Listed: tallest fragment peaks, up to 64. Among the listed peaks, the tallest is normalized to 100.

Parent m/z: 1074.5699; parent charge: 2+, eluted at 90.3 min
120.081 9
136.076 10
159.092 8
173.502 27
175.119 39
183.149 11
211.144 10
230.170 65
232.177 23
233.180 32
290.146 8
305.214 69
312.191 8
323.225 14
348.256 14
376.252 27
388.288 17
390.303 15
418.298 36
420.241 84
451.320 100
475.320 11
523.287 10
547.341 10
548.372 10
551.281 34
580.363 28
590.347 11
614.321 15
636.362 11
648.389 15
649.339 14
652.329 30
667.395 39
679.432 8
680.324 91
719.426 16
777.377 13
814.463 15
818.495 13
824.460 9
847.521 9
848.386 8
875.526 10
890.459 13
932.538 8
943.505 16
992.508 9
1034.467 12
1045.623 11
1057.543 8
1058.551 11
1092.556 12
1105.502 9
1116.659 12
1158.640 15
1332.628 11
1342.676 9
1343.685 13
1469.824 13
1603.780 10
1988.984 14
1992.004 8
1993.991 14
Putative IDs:
#1 [TMTpro]-DMEPLTTLEFSEK[TMTpro] (confident, 99%)
Formula: C83[13C]14H156N16[15N]4O31S
Calculated mass: 2147.1317 Da
Precursor error: -3.0 ppm
Intensity explained: 44%
Bonds covered: 11 of 12
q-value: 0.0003
Protein match: protein-tyrosine-phosphatase (Ptprd, A0ABK0LD14)
Location: 867-879
Taxon: Rattus norvegicus
Residues whose order the peaks leave open: none
Fragment ions:
451.320  y1
680.324  b3
420.241  b1
305.214  whole tag
667.395  y3
551.281  b2
652.329  a3
580.363  y2
943.505  y5
814.463  y4
777.377  b4
890.459  b5
1092.556  b7
523.287  a2
120.081  immonium F
312.191  internal PLT

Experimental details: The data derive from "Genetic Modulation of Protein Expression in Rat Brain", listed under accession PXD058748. Species sampled: Rattus norvegicus. Recorded for this sample: material: whole brain. Cleavage enzyme: trypsin. Precursors were fragmented using HCD; instrument: Orbitrap Fusion.